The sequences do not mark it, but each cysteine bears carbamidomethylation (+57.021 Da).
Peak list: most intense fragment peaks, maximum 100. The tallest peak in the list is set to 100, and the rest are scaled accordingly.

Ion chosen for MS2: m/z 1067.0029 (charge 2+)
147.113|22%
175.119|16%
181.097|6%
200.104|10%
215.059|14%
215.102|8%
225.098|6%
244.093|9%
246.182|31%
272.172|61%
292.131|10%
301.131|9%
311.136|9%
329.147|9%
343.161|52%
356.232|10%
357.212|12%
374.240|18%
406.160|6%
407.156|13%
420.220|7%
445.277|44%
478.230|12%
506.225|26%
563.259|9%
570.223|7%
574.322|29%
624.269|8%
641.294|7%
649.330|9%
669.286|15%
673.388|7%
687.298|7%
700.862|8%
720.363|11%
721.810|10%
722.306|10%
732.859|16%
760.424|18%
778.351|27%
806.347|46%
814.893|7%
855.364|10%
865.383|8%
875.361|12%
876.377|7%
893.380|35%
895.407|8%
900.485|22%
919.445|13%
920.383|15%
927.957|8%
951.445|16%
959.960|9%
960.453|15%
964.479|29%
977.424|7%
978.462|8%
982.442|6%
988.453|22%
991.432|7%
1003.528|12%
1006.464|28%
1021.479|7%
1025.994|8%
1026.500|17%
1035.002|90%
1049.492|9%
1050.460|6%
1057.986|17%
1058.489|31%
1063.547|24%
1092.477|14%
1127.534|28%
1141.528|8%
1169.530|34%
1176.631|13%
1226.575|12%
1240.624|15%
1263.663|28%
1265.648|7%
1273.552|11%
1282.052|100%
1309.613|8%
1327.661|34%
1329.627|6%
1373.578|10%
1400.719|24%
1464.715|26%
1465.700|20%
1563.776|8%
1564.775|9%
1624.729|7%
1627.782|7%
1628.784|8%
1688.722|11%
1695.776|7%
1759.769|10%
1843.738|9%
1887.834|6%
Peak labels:
y1 147.113
AQ internal 200.104
b2 215.102
HS internal 225.098
DQ internal 244.093
y2 246.182
QY internal 292.131
YH internal 301.131
EAQ-H2O internal 311.136
EAQ internal 329.147
b3 343.161
y3-H2O 356.232
y3-NH3 357.212
y3 374.240
DQY internal 407.156
y4 445.277
a4 478.230
b4 506.225
DQYY internal 570.223
y5 574.322
a5 641.294
b5 669.286
y6 673.388
b11++ 687.298
y13-CH4SO++ 700.862
b12-H2O++ 721.810
b12-NH3++ 722.306
y13++ 732.859
y7 760.424
a6 778.351
b6 806.347
a7 865.383
b7-H2O 875.361
b7 893.380
y9-CH4SO 900.485
y16-CH4SO++ 927.957
y16-NH3++ 951.445
y16++ 959.960
y16++ isotope 960.453
y9 964.479
a8 978.462
b8-H2O 988.453
b8 1006.464
precursor-CH4SO++ 1035.002
precursor-H2O++ 1057.986
precursor-NH3++ 1058.489
y10-CH4SO 1063.547
y10 1127.534
a9 1141.528
b9 1169.530
y11-CH4SO 1176.631
y11 1240.624
y12-CH4SO 1263.663
y12 1327.661
b11 1373.578
y13-CH4SO 1400.719
y13 1464.715
y14-CH4SO 1563.776
y14-CH4SO isotope 1564.775
b14-CH4SO 1624.729
y14 1627.782
y14 isotope 1628.784
b14 1688.722
b15-CH4SO 1695.776
b15 1759.769
b16 1887.834
Shortlist:
1. VDQYYHSLYGM[Oxidation]SVEAQVK [99%]
Elemental formula: C95H141N23O31S
Theoretical neutral mass: 2131.9885 Da
Explained intensity: 71%
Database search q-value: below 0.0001
Organism: Ectocarpus siliculosus
Observed mass: 2131.991 Da

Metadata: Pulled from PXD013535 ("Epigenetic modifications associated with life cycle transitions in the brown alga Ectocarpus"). The specimen is from Ectocarpus siliculosus. The peptides come from proteins digested with trypsin. Instrument: Q Exactive HF-X (fragmentation by HCD).